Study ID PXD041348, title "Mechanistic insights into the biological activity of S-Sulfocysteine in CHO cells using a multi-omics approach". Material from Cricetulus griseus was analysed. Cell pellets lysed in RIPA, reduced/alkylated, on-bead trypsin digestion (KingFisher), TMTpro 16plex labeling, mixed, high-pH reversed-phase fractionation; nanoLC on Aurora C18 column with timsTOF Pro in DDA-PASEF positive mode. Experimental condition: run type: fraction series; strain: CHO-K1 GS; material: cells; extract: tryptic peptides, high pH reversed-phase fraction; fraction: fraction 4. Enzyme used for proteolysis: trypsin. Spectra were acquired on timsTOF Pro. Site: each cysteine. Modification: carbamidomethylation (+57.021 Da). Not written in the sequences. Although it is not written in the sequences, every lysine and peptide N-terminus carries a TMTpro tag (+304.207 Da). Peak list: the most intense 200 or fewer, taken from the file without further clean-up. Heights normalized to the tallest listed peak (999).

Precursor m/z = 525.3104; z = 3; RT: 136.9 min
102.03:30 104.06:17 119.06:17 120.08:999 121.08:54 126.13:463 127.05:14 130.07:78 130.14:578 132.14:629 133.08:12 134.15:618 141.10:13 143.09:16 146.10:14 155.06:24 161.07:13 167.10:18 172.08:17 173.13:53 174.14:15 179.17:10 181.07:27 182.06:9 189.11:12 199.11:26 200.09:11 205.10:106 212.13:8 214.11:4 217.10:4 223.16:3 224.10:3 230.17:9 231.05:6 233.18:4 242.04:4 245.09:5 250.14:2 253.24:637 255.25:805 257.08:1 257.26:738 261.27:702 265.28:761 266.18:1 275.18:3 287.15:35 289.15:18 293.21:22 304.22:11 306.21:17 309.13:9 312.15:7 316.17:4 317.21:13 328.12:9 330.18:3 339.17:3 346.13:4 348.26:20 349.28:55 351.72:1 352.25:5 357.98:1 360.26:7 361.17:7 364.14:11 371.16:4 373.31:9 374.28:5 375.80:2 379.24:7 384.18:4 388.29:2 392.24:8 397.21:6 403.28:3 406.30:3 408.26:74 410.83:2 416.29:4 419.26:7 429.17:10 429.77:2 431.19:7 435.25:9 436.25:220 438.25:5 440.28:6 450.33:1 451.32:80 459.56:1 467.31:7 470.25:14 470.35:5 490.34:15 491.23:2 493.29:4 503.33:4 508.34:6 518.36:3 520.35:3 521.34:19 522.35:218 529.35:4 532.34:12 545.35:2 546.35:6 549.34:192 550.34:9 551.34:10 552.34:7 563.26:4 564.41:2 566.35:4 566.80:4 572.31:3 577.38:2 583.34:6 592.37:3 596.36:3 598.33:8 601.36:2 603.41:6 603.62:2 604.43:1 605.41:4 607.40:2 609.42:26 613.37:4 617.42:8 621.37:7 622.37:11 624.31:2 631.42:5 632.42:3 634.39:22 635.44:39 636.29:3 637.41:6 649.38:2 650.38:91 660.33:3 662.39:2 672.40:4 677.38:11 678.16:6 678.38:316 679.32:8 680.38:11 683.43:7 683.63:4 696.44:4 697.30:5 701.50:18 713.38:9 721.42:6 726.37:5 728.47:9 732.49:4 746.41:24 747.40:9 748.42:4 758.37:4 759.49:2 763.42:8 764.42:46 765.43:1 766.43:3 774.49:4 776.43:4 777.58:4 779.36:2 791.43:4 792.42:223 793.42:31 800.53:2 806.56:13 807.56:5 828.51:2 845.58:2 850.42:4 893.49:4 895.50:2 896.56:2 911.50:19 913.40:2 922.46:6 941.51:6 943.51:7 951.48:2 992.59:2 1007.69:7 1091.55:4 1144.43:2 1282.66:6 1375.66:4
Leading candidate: MLENFLAK (0.99)
PTMs: only the fixed ones; Monoisotopic mass: 1572.9195 Da; Precursor mass error: -6.4 ppm; Backbone bonds with an ion: 7 of 7; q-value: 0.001
Ions assigned: 120.08 imm. F, 121.08 imm. F M+1, 126.13 reporter ion, 130.14 reporter ion, 132.14 reporter ion, 134.15 reporter ion, 408.26 a1, 436.25 b1, 451.32 y1, 521.34 a2, 522.35 y2, 549.34 b2, 550.34 b2 M+1, 617.42 y3-H2O, 635.44 y3, 650.38 a3, 678.38 b3, 764.42 a4, 765.43 a4 M+1, 792.42 b4, 793.42 b4 M+1, 922.46 b5-NH3